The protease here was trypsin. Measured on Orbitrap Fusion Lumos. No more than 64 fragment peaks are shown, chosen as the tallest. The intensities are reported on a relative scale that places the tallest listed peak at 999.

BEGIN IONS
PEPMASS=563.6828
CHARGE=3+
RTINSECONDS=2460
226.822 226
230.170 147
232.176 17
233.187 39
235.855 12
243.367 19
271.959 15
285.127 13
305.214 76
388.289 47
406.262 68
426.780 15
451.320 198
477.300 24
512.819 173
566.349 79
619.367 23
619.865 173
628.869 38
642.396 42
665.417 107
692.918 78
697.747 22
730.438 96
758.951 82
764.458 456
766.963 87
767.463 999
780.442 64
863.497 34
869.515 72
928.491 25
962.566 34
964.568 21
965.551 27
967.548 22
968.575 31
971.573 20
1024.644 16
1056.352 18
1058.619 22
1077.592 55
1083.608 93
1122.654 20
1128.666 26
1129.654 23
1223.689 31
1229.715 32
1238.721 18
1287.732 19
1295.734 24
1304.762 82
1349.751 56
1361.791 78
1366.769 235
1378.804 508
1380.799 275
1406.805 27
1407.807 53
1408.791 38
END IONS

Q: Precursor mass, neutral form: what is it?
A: Subtract 1.00728 from the m/z and multiply the result by 3: 1688.027 Da.

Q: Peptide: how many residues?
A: The peptide has 7 residues.

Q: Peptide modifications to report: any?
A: Yes. Mods: a TMTpro tag on the N-terminus, a TMTpro tag on K3 and a TMTpro tag on K7.

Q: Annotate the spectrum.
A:
m/z 451.320: y1+ +K[+304.2071]
m/z 566.349: y2+ +D
m/z 665.417: y3+ +V
m/z 780.442: y4+ +D
m/z 642.396: y6++ +AK[+304.2071]
m/z 406.262: b1+ +[+304.2071]-T
m/z 477.300: b2+ +A
m/z 512.819: b4++ +K[+304.2071]D
m/z 1238.721: b6+ +VD
m/z 619.865: b6++
m/z 305.214: tag ion

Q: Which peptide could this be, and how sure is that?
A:
#1 [+304.2071]-TAK[+304.2071]DVDK[+304.2071]: 0.99

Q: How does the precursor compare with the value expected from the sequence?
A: Since the calculated m/z is 563.6836, the error works out to -1.4 ppm.